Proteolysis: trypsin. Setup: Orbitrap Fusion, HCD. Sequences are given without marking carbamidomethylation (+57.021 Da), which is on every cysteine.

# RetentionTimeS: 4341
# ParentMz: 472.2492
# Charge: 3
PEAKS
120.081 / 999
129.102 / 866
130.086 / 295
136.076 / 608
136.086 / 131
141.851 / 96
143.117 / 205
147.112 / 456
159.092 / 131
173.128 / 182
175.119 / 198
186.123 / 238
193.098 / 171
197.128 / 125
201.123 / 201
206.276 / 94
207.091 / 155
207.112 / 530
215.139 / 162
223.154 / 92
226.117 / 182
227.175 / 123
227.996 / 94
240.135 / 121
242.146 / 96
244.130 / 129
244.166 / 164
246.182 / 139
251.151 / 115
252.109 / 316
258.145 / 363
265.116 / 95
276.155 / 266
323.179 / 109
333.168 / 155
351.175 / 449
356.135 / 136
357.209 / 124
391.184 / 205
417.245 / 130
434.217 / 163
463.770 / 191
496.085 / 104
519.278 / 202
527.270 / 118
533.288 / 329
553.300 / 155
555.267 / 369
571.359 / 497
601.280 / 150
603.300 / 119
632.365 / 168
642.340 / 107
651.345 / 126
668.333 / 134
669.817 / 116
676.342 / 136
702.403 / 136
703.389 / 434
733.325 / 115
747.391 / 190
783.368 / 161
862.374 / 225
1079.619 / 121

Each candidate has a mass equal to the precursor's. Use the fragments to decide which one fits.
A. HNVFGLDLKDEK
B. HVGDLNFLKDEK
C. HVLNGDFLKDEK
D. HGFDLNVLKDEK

A, which is HNVFGLDLKDEK.

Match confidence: confident
Fragment ions: 120.081 = imm(F), 129.102 = y1-H2O+, 130.086 = y1-NH3+, 147.112 = y1+, 252.109 = b2+, 258.145 = y2-H2O+, 276.155 = y2+, 323.179 = a3+, 333.168 = b3-H2O+, 351.175 = b3+, 391.184 = y3+, 519.278 = y4+, 527.270 = a5+, 555.267 = b5+, 632.365 = y5+, 747.391 = y6+, 783.368 = b7+